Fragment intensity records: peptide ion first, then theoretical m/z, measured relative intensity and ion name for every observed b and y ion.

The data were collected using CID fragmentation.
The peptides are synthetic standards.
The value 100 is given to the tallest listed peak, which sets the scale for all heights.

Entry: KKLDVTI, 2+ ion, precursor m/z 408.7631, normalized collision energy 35
132.102, 37 "y(1)" / 233.150, 70 "y(2)" / 257.197, 4 "b(2)" / 332.218, 7 "y(3)" / 343.216, 56 "b(6)^2" / 370.281, 11 "b(3)" / 485.308, 26 "b(4)" / 560.329, 7 "y(5)" /
584.377, 67 "b(5)" / 685.424, 100 "b(6)" / 688.424, 22 "y(6)"

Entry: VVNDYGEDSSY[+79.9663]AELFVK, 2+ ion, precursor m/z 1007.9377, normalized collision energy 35
313.187, 2 "b(3)" / 393.250, 29 "y(3)" / 428.214, 11 "b(4)" / 506.334, 15 "y(4)" / 518.741, 4 "y(8)^2" / 562.257, 3 "y(9)^2" / 591.277, 12 "b(5)" / 619.771, 3 "y(10)^2" /
635.376, 12 "y(5)" / 648.299, 7 "b(6)" / 706.413, 17 "y(6)" / 712.803, 12 "y(12)^2" / 777.341, 13 "b(7)" / 794.334, 23 "y(13)^2" / 851.848, 25 "y(14)^2" / 892.368, 25 "b(8)" /
908.869, 56 "y(15)^2" / 949.443, 28 "y(7)" / 958.404, 48 "y(16)^2" / 979.400, 18 "b(9)" / 1036.475, 25 "y(8)" / 1066.432, 5 "b(10)" / 1123.507, 50 "y(9)" / 1238.534, 69 "y(10)" /
1309.462, 7 "b(11)" / 1367.577, 14 "y(11)" / 1380.499, 7 "b(12)" / 1424.598, 100 "y(12)" / 1509.542, 19 "b(13)" / 1587.661, 25 "y(13)" / 1622.626, 23 "b(14)" / 1702.688, 14 "y(14)" /
1769.694, 10 "b(15)" / 1816.731, 4 "y(15)" / 1868.763, 4 "b(16)"

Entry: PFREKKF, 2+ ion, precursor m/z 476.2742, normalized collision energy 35
166.086, 1 "y(1)" / 294.181, 11 "y(2)" / 329.687, 3 "b(5)^2" / 393.735, 100 "b(6)^2" / 401.230, 2 "b(3)" / 422.276, 7 "y(3)" / 427.748, 1 "y(6)^2" / 530.272, 7 "b(4)" /
658.367, 33 "b(5)" / 707.420, 2 "y(5)" / 786.462, 2 "b(6)" / 854.488, 1 "y(6)"

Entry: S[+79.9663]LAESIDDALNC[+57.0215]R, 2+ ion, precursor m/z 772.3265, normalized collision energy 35
281.090, 5 "b(2)" / 335.150, 23 "y(2)" / 352.127, 21 "b(3)" / 374.674, 2 "y(6)^2" / 432.187, 11 "y(7)^2" / 449.193, 65 "y(3)" / 481.169, 14 "b(4)" / 488.729, 2 "y(8)^2" /
532.245, 2 "y(9)^2" / 562.277, 35 "y(4)" / 568.201, 8 "b(5)" / 596.767, 16 "y(10)^2" / 632.285, 44 "y(11)^2" / 633.314, 21 "y(5)" / 681.286, 12 "b(6)" / 688.827, 6 "y(12)^2" /
748.341, 45 "y(6)" / 796.312, 7 "b(7)" / 863.368, 100 "y(7)" / 911.339, 6 "b(8)" / 976.452, 30 "y(8)" / 982.377, 2 "b(9)" / 1063.484, 79 "y(9)" / 1095.461, 6 "b(10)" /
1192.526, 38 "y(10)" / 1209.504, 7 "b(11)" / 1263.563, 9 "y(11)" / 1369.534, 3 "b(12)"

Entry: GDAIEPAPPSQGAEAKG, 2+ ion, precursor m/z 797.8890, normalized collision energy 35
244.093, 2 "b(3)" / 275.171, 1 "y(3)" / 357.177, 4 "b(4)" / 404.214, 1 "y(4)" / 471.238, 10 "y(10)^2" / 486.219, 16 "b(5)" / 506.757, 2 "y(11)^2" / 532.273, 3 "y(6)" /
555.283, 14 "y(12)^2" / 583.272, 1 "b(6)" / 619.804, 11 "y(13)^2" / 654.309, 27 "b(7)" / 660.331, 2 "y(7)" / 676.346, 3 "y(14)^2" / 711.865, 4 "y(15)^2" / 747.363, 1 "y(8)" /
751.362, 3 "b(8)" / 760.373, 2 "b(16)^2" / 844.416, 3 "y(9)" / 935.447, 1 "b(10)" / 941.469, 51 "y(10)" / 1012.506, 3 "y(11)" / 1063.505, 3 "b(11)" / 1109.559, 100 "y(12)" /
1191.564, 2 "b(13)" / 1238.601, 15 "y(13)" / 1320.607, 3 "b(14)" / 1391.644, 4 "b(15)"

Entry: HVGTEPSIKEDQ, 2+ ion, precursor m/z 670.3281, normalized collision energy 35
237.135, 38 "b(2)" / 262.103, 4 "y(2)" / 311.153, 2 "b(6)^2" / 391.146, 4 "y(3)" / 395.204, 3 "b(4)" / 408.709, 2 "y(7)^2" / 519.241, 18 "y(4)" / 524.246, 46 "b(5)" /
539.780, 12 "b(10)^2" / 552.264, 4 "y(10)^2" / 597.293, 100 "b(11)^2" / 601.799, 3 "y(11)^2" / 621.299, 14 "b(6)" / 632.325, 4 "y(5)" / 708.331, 2 "b(7)" / 719.357, 7 "y(6)" /
816.410, 78 "y(7)" / 821.415, 28 "b(8)" / 945.452, 6 "y(8)" / 949.510, 25 "b(9)" / 1046.500, 4 "y(9)" / 1078.553, 5 "b(10)" / 1103.521, 99 "y(10)" / 1193.580, 6 "b(11)" /
1202.590, 7 "y(11)"

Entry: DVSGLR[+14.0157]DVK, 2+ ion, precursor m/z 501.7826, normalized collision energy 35
147.113, 2 "y(1)" / 215.103, 3 "b(2)" / 246.181, 49 "y(2)" / 394.735, 14 "y(7)^2" / 444.269, 24 "y(8)^2" / 531.325, 2 "y(4)" / 642.357, 7 "b(6)" / 701.430, 4 "y(6)" /
757.384, 100 "b(7)" / 788.462, 14 "y(7)" / 856.452, 11 "b(8)"

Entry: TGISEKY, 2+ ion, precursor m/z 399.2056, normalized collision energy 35
159.076, 14 "b(2)" / 182.081, 14 "y(1)" / 272.160, 22 "b(3)" / 310.176, 4 "y(2)" / 320.171, 15 "y(5)^2" / 359.193, 7 "b(4)" / 439.219, 9 "y(3)" / 488.235, 4 "b(5)" /
526.251, 100 "y(4)" / 616.330, 13 "b(6)" / 639.335, 33 "y(5)" / 696.356, 9 "y(6)"

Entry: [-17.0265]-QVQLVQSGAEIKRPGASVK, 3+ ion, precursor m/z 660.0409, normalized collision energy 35
211.108, 2 "b(2)" / 339.166, 38 "b(3)" / 452.250, 30 "b(4)" / 478.306, 3 "y(9)^2" / 542.827, 1 "y(10)^2" / 551.319, 10 "b(5)" / 558.325, 2 "y(6)" / 578.346, 4 "y(11)^2" /
606.857, 8 "y(12)^2" / 632.848, 1 "b(12)^2" / 650.373, 25 "y(13)^2" / 714.426, 100 "y(7)" / 763.936, 72 "y(15)^2" / 766.409, 2 "b(7)" / 820.478, 29 "y(16)^2" / 884.507, 2 "y(17)^2" /
916.505, 2 "b(18)^2"

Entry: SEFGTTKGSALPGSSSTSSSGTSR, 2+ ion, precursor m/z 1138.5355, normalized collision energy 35
623.267, 2 "b(6)" / 681.316, 2 "y(7)" / 751.362, 2 "b(7)" / 782.364, 2 "y(8)" / 808.384, 3 "b(8)" / 827.406, 4 "y(18)^2" / 869.396, 3 "y(9)" / 877.929, 3 "y(19)^2" /
895.416, 3 "b(9)" / 956.428, 6 "y(10)" / 956.964, 3 "y(21)^2" / 966.453, 5 "b(10)" / 1007.964, 1 "b(22)^2" / 1030.498, 9 "y(22)^2" / 1043.460, 7 "y(11)" / 1051.480, 2 "b(23)^2" /
1079.537, 21 "b(11)" / 1095.019, 1 "y(23)^2" / 1100.481, 4 "y(12)" / 1197.534, 100 "y(13)" / 1310.618, 15 "y(14)" / 1381.655, 7 "y(15)" / 1468.687, 7 "y(16)" / 1525.709, 26 "y(17)" /
1653.804, 4 "y(18)" / 1754.852, 1 "y(19)"

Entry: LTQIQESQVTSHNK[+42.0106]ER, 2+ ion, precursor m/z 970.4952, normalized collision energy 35
304.162, 3 "y(2)" / 343.198, 6 "b(3)" / 456.282, 8 "b(4)" / 474.267, 9 "y(3)" / 584.340, 5 "b(5)" / 588.310, 28 "y(4)" / 614.307, 4 "y(10)^2" / 676.844, 1 "b(12)^2" /
678.829, 6 "y(11)^2" / 713.383, 7 "b(6)" / 725.369, 36 "y(5)" / 733.865, 10 "b(13)^2" / 742.858, 13 "y(12)^2" / 799.400, 31 "y(13)^2" / 800.415, 6 "b(7)" / 812.401, 57 "y(6)" /
863.429, 19 "y(14)^2" / 883.439, 2 "b(15)^2" / 913.449, 100 "y(7)" / 913.953, 61 "y(15)^2" / 928.473, 7 "b(8)" / 1012.517, 41 "y(8)" / 1027.542, 13 "b(9)" / 1128.589, 4 "b(10)" /
1140.576, 21 "y(9)" / 1215.622, 1 "b(11)" / 1227.608, 59 "y(10)" / 1352.680, 12 "b(12)" / 1356.650, 32 "y(11)" / 1466.723, 11 "b(13)" / 1484.709, 28 "y(12)" / 1597.793, 3 "y(13)" /
1636.829, 4 "b(14)" / 1765.871, 9 "b(15)"